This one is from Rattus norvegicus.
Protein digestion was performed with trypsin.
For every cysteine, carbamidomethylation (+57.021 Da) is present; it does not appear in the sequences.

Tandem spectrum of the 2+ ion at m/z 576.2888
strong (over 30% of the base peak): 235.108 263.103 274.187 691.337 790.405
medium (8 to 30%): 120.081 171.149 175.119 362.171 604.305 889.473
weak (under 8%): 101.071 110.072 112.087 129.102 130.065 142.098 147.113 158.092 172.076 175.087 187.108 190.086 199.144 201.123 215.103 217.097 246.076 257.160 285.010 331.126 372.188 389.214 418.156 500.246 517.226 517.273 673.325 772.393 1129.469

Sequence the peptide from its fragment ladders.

In neutral form, the 2+ precursor at m/z 576.2888 has a mass of 1150.563 Da.

y ladder, read from the C-terminal end, beginning with water plus a proton (19.018):
y1 175.119: +156.101 = R
y2 274.187: +99.068 = V
y3 389.214: +115.027 = D
y4 517.273: +128.059 = Q
y5 604.305: +87.032 = S
y6 691.337: +87.032 = S
y7 790.405: +99.068 = V
y8 889.473: +99.068 = V
The whole peptide (MH+) lies 262.10 above the last y ion, matching a gap that fits D + F, or M + M (order open)

b ions, from the N-terminus, starting at a proton (1.007):
b2 263.103: +262.096 = a gap that fits D + F, or M + M (order open)
b3 362.171: +99.068 = V

The steps fix {262.096}VVSSQDVR, where a mass stands for residues that they leave open.

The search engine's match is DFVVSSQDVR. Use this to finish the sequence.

262.096 = DF (calculated 262.095)
Its calculated mass is 1150.562 Da, and the precursor gives 1150.563.

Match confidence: almost certain
What each peak is: 175.119 = y1, 274.187 = y2, 389.214 = y3, 517.273 = y4, 604.305 = y5, 691.337 = y6, 790.405 = y7, 889.473 = y8, 263.103 = b2, 362.171 = b3, 158.092 = y1-NH3, 257.160 = y2-NH3, 372.188 = y3-NH3, 500.246 = y4-NH3, 673.325 = y6-H2O, 772.393 = y7-H2O, 235.108 = a2, 171.149 = internal VV-CO, 187.108 = internal VS, 199.144 = internal VV, 215.103 = internal DV, 331.126 = internal SQD, 418.156 = internal SSQD, 101.071 = immonium Q, 112.087 = immonium R-NH3, 120.081 = immonium F